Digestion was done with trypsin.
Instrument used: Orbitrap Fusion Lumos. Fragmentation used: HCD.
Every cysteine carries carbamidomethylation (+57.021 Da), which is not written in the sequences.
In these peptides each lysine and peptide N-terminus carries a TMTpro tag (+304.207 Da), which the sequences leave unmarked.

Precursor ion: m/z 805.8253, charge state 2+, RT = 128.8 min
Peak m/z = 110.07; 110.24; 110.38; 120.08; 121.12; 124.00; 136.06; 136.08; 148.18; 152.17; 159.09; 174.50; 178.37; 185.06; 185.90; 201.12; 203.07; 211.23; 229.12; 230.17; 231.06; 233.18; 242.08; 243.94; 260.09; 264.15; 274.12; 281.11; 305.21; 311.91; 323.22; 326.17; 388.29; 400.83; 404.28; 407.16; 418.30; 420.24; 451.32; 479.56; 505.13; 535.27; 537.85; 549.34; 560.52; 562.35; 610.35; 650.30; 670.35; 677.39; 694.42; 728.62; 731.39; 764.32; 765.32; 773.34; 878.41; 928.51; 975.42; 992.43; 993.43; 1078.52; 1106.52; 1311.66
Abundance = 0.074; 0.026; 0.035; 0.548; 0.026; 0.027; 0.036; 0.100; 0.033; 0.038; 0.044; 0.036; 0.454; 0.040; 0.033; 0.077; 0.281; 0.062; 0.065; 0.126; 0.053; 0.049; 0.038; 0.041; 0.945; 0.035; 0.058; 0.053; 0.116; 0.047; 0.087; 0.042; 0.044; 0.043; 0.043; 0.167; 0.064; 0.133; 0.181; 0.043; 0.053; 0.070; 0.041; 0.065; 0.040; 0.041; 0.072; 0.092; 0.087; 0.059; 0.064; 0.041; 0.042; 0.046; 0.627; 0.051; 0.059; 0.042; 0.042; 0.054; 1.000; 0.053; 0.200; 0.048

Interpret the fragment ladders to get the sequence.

Given a precursor m/z of 805.8253 and a charge of 2+, the neutral mass equals 1609.636 Da.

b series, N-terminal residue first, counted from a proton (1.007):
b1 420.24: +419.23 = D with the terminal +304.21
b2 535.27: +115.03 = D
b3 650.30: +115.03 = D
b4 765.32: +115.02 = D
b5 878.41: +113.09 = L/I
b6 993.43: +115.02 = D
b7 1106.52: +113.09 = L/I
Whole peptide (MH+, less water) minus the last b ion: 486.11 = residues left unassigned

So far the sequence reads DDDDLDL(486.11 Da), with masses in place of the unread parts. I and L are not distinguished.

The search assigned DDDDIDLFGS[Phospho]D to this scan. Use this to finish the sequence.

486.11 Da is FGS[Phospho]D, whose residues add up to 486.115.
Its calculated mass is 1609.636 Da, and the precursor gives 1609.636.

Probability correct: 0.99
Peak identities:
120.08  imm. F
201.12  internal DI-CO
203.07  y2-H3PO4
229.12  internal DI
231.06  internal DD
260.09  y3-H3PO4
305.21  tag ion
407.16  y4-H3PO4
420.24  b1
505.13  y4
535.27  b2
650.30  b3
765.32  b4
878.41  b5
975.42  b6-H2O
993.43  b6
1078.52  a7
1106.52  b7